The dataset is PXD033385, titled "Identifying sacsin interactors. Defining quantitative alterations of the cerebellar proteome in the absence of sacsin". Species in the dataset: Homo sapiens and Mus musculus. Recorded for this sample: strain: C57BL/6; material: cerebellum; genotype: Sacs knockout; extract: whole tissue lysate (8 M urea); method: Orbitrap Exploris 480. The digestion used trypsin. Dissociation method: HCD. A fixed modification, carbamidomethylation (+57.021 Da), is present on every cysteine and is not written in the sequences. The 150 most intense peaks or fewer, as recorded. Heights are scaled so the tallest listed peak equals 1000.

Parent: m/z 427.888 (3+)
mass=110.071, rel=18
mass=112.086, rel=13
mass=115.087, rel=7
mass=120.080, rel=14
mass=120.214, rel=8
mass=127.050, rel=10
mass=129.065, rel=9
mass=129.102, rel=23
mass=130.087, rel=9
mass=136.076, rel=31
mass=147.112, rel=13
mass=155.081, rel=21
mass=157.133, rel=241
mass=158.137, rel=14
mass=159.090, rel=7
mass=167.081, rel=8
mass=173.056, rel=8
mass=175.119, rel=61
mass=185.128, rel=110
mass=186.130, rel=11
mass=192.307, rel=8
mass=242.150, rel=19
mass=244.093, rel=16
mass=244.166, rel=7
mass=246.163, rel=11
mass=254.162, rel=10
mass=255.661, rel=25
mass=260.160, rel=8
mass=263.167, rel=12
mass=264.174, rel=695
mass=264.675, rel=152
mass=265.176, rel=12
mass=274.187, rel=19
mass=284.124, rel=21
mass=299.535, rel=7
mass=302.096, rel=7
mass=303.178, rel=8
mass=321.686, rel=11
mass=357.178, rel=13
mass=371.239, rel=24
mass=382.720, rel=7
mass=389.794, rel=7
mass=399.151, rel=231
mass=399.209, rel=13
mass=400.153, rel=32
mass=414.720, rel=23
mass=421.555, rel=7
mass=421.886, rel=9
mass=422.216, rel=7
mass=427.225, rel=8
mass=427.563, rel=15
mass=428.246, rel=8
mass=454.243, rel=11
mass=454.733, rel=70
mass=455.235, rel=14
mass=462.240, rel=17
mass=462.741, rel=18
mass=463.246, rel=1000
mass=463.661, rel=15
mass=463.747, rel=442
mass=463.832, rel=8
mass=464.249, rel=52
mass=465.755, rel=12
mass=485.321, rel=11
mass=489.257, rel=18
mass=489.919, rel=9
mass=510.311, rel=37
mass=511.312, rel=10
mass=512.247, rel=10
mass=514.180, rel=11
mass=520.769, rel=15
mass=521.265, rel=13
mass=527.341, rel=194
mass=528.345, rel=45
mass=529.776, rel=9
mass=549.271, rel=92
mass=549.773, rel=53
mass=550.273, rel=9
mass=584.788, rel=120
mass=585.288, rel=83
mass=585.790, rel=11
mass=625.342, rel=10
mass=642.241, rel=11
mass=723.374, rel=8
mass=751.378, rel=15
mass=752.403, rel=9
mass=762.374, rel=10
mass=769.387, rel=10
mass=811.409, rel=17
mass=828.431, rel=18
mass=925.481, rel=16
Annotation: y1 +R = 175.12; y2 +V = 274.19; y4 +PR = 527.34; y4(2+) = 264.17; y5(2+) +D = 321.69; y7 +GE = 828.43; y7(2+) = 414.72; y8 +P = 925.48; y8(2+) = 463.25; y10(2+) +GD = 549.27; y11(2+) +A = 584.79; b2 +LA = 185.13; b3 +G = 242.15; b4 +D = 357.18; y4-NH3 = 510.31; y4-NH3(2+) = 255.66; y5-NH3 = 625.34; y7-NH3 = 811.41; y8-H2O(2+) = 454.24; y8-NH3(2+) = 454.73; y9-NH3(2+) = 512.25; a2 = 157.13; prec-H2O(3+) = 421.89; int. AG = 129.07; int. PG = 155.08; int. GD = 173.06; int. AGD = 244.09; int. PR = 254.16; int. PGE = 284.12; int. GED = 302.10; int. DPGE = 399.15; R-NH3 immonium = 112.09; a2 isotope = 158.14; b2 isotope = 186.13; y4(2+) isotope = 264.68; y4(2+) 2nd isotope = 265.18; int. DPGE isotope = 400.15; prec-H2O(3+) isotope = 422.22; y8-NH3(2+) isotope = 455.24; y8(2+) isotope = 463.75; y8(2+) 2nd isotope = 464.25; y4-NH3 isotope = 511.31; y4 isotope = 528.35; y10(2+) isotope = 549.77; y10(2+) 2nd isotope = 550.27; y11(2+) isotope = 585.29; y11(2+) 2nd isotope = 585.79
Top candidate: LAGDPGEDPRVR (prob. 99%)
PTMs: none | Backbone bonds with an ion: 9 of 11 | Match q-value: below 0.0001 | Protein: Chronophin (Pdxp, P60487) | Residues: 129-140 | Precursor neutral mass: 1280.642 Da | Order not fixed by the main ion series: G6-E7, P9-R10